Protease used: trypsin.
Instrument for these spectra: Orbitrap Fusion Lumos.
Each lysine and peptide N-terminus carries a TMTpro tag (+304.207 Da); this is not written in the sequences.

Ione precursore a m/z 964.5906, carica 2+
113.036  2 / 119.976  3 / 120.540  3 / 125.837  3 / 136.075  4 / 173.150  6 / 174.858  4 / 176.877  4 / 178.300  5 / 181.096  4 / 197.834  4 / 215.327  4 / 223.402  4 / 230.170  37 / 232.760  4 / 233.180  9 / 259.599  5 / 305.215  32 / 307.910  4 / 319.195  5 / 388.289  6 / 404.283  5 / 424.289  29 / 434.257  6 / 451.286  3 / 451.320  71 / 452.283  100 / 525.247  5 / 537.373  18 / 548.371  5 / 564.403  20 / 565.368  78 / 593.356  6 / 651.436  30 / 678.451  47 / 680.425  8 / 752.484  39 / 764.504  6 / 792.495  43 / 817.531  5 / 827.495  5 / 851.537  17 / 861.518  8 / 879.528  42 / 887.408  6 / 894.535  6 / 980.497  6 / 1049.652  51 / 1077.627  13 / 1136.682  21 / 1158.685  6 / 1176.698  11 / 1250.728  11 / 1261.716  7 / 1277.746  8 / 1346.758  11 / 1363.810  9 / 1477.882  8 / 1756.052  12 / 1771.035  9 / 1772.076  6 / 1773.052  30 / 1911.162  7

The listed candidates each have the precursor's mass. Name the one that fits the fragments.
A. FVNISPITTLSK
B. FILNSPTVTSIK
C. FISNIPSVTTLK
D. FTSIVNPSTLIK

Answer: B
Tally of matched b and y ions: 7 for A, 16 for B, 8 for C and 4 for D.

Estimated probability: 0.99
What each peak is: {"305.215": "whole tag", "424.289": "a1", "451.320": "y1", "452.283": "b1", "537.373": "a2", "564.403": "y2", "565.368": "b2", "651.436": "y3", "678.451": "b3", "752.484": "y4", "764.504": "a4", "792.495": "b4", "851.537": "a5", "861.518": "b5-18", "879.528": "b5", "1049.652": "y7", "1077.627": "b7", "1136.682": "y8", "1158.685": "b8-18", "1176.698": "b8", "1250.728": "y9", "1277.746": "b9", "1346.758": "b10-18", "1363.810": "y10"}